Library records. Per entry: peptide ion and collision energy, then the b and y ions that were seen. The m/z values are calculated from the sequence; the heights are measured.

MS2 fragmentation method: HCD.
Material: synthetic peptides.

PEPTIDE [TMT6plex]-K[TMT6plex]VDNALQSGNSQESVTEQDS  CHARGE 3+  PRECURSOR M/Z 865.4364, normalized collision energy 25
106.050 6 y1
221.077 7 y2
349.135 40 y3
401.265 4 b3++
458.287 2 b4++
478.178 9 y4
493.805 8 b5++
550.347 19 b6++
579.226 37 y5
614.377 44 b7++
657.893 12 b8++
678.294 5 y6
686.403 8 b9++
743.425 30 b10++
765.326 7 y7
786.941 22 b11++
801.523 6 b3
850.970 39 b12++
894.369 3 y8
915.492 70 b13++
959.008 51 b14++
1008.542 100 b15++
1059.066 51 b16++
1123.587 37 b17++
1187.616 4 b18++

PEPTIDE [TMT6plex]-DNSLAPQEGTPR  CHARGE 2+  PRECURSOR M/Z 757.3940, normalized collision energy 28
175.119 7 y1
272.172 16 y2
345.197 36 b1
430.241 49 y4
459.240 12 b2
546.272 15 b3
559.283 3 y5
659.356 39 b4
730.393 100 b5
784.395 53 y7
855.432 25 y8
955.505 7 b7
968.516 7 y9
1055.548 8 y10
1084.547 23 b8
1169.591 20 y11
1242.616 14 b10

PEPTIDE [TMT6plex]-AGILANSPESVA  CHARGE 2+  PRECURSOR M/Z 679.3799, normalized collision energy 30
189.123 5 y2
276.155 2 y3
301.207 1 b1
358.229 1 b2
471.313 11 b3
502.251 10 y5
584.397 20 b4
589.283 2 y6
655.434 26 b5
769.477 36 b6
856.509 100 b7
1082.604 7 b9
1169.636 7 b10

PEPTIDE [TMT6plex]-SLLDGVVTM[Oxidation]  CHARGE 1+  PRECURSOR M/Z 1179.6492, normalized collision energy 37
166.053 2 y1
267.101 4 y2
317.202 32 b1
430.286 44 b2
543.370 28 b3
658.397 100 b4
715.419 88 b5
814.487 55 b6
913.556 18 b7
1014.603 3 b8

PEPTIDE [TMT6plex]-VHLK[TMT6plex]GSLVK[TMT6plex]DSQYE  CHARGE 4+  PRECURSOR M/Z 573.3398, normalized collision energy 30
148.060 17 y1
311.124 26 y2
312.885 2 b4+++
329.239 1 b1
360.903 4 b6+++
398.597 6 b7+++
431.620 4 b8+++
466.298 2 b2
468.823 2 b4++
540.850 2 b6++
550.706 22 b9+++
589.048 21 b10+++
597.392 6 b7++
618.059 20 b11+++
646.926 2 b8++
660.745 100 b12+++
715.100 18 b13+++
998.499 1 y6

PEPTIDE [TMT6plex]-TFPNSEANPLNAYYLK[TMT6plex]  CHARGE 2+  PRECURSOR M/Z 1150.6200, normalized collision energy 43
331.218 100 b1
376.276 57 y1
478.286 60 b2
489.360 31 y2
575.339 2 b3
652.423 21 y3
689.382 13 b4
776.414 8 b5
815.486 13 y4
886.524 7 y5
905.457 16 b6
976.494 10 b7
1000.567 5 y6
1090.537 17 b8
1210.703 3 y8
1414.716 1 b11

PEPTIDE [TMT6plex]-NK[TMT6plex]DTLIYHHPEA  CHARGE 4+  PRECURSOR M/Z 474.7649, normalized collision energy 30
219.098 1 y2
295.638 1 y5++
316.150 16 y3
344.213 1 b1
351.239 7 b2++
377.169 3 y6++
408.753 38 b3++
433.711 2 y7++
453.209 8 y4
459.276 85 b4++
481.950 2 b8+++
515.818 100 b5++
527.636 13 b9+++
559.987 2 b10+++
572.361 41 b6++
590.268 8 y5
603.002 5 b11+++
653.892 31 b7++
722.422 27 b8++
753.331 15 y6
866.416 6 y7
1030.630 1 b5
1143.714 2 b6
1306.777 6 b7

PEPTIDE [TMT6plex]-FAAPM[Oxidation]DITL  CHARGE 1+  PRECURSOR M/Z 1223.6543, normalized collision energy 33
233.150 1 y2
377.239 26 b1
448.276 61 b2
519.313 100 b3
616.366 3 b4
705.349 8 y6
763.401 1 b5
878.428 16 b6
991.512 4 b7
1092.560 2 b8

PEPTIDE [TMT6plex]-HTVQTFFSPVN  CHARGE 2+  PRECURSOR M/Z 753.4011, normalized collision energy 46
133.061 26 y1
232.129 22 y2
329.182 22 y3
367.229 79 b1
468.277 100 b2
567.345 96 b3
695.404 79 b4
796.451 34 b5
943.520 19 b6

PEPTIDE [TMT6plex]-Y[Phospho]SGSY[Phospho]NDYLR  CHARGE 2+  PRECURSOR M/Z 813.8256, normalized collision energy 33
175.119 88 y1
288.203 15 y2
451.266 100 y3
473.200 32 b1
560.232 16 b2
566.293 7 y4
617.253 8 b3
680.336 9 y5
704.285 5 b4
923.366 4 y6
947.315 6 b5
1010.398 3 y7
1061.358 7 b6
1067.419 11 y8
1154.451 14 y9
1176.385 49 b7
1339.448 12 b8
1452.532 14 b9

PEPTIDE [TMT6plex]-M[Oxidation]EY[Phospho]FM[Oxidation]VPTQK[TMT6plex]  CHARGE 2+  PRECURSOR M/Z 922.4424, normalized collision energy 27
376.276 32 y1
377.206 15 b1
504.334 11 y2
506.248 11 b2
605.382 3 y3
702.435 100 y4
749.278 4 b3
801.503 11 y5
896.346 6 b4
948.539 6 y6
1043.382 6 b5
1095.607 4 y7
1142.450 33 b6
1338.637 5 y8
1340.551 2 b8
1467.679 4 y9

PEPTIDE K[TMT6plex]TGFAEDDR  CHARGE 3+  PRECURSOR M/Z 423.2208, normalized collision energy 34
175.119 40 y1
290.146 68 y2
303.130 4 y5++
376.664 3 y6++
405.173 38 y3
459.313 31 b2
516.334 99 b3
534.215 59 y4
605.253 100 y5
663.403 20 b4
734.440 2 b5
752.321 8 y6
809.342 11 y7